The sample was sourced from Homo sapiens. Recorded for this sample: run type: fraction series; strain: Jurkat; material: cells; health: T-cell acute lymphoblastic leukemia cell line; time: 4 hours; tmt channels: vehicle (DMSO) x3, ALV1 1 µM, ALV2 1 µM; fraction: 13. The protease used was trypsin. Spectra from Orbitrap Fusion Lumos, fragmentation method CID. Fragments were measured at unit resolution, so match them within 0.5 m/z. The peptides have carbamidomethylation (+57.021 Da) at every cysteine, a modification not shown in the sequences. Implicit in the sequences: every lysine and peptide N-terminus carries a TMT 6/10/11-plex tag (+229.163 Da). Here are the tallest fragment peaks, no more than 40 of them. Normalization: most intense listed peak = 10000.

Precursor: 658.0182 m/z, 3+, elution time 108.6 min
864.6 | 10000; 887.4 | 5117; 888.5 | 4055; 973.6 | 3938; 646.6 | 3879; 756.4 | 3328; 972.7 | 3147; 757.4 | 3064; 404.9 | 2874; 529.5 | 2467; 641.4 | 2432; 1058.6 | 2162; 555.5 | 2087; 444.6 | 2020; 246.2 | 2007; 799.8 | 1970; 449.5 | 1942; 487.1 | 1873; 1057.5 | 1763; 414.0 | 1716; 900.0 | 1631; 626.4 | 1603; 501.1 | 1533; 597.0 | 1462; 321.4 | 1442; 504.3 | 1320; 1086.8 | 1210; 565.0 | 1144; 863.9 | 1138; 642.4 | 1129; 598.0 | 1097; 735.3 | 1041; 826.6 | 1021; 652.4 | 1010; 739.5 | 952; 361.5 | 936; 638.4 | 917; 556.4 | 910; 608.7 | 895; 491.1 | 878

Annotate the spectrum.
y(2) 246.2 | y(5)²⁺ 321.4 | b(8)²⁺ 487.1 | y(8)²⁺ 501.1 | y(4) 504.3 | y(9)²⁺ 529.5 | b(3) 555.5 | b(3) M+1 556.4 | y(10)²⁺ 565.0 | b(4)-H2O 638.4 | y(5) 641.4 | y(5) M+1 642.4 | parent-H2O³⁺ 652.4 | b(12)²⁺ 735.3 | b(5)-H2O 739.5 | y(6) 756.4 | b(13)²⁺ 799.8 | b(6)-H2O 826.6 | b(14)²⁺ 863.9 | y(7) 887.4 | b(8) 972.7 | y(9) 1057.5

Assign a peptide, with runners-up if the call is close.
IVLTTSAGIMDHEEAR, 99%

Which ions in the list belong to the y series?
y2, y4, y5, y6, y7, y8, y9 and y10.